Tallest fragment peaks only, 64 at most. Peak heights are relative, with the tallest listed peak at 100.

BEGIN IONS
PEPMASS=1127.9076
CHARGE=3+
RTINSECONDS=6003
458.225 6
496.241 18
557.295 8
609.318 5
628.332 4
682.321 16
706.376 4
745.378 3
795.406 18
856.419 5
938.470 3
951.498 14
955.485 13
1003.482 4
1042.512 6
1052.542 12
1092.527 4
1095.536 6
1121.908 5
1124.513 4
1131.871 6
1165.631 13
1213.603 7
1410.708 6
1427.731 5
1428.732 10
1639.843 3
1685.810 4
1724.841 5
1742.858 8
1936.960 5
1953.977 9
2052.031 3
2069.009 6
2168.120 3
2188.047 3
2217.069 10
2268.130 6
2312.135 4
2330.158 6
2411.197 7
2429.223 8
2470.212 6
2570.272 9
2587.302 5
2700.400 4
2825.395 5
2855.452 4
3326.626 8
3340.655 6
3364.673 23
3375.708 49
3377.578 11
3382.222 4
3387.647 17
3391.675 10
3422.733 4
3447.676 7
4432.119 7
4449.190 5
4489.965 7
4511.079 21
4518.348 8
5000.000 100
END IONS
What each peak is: 496.241 -> y4; 682.321 -> y5; 795.406 -> y6; 951.498 -> y8; 1052.542 -> y9; 1165.631 -> y10; 1639.843 -> y14; 1953.977 -> y17; 2168.120 -> y19; 2825.395 -> y26; 458.225 -> b4; 557.295 -> b5; 628.332 -> b6; 856.419 -> b8; 955.485 -> b9; 1042.512 -> b10; 1428.732 -> b14; 1742.858 -> b17; 2217.069 -> b21; 2330.158 -> b22; 2587.302 -> b25; 2700.400 -> b26; 1936.960 -> y17-17; 938.470 -> b9-17; 1095.536 -> b11-18; 1410.708 -> b14-18; 1724.841 -> b17-18; 2312.135 -> b22-18; 2470.212 -> b24-18; 2570.272 -> b25-17; 1121.908 -> precursor-18(3+)
Possible sequences:
#1 NTLEVANNVSATTIEQGVNNFLTGVLWGYEK (99%)
Mods: none | Calculated mass: 3380.6888 Da | Mass error: +3.6 ppm | Explained intensity: 40% | Bond coverage: 15 of 30 | Measured neutral mass: 3380.701 Da

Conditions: Sample from Adineta vaga. The digesting enzyme was trypsin. Measured on timsTOF Pro.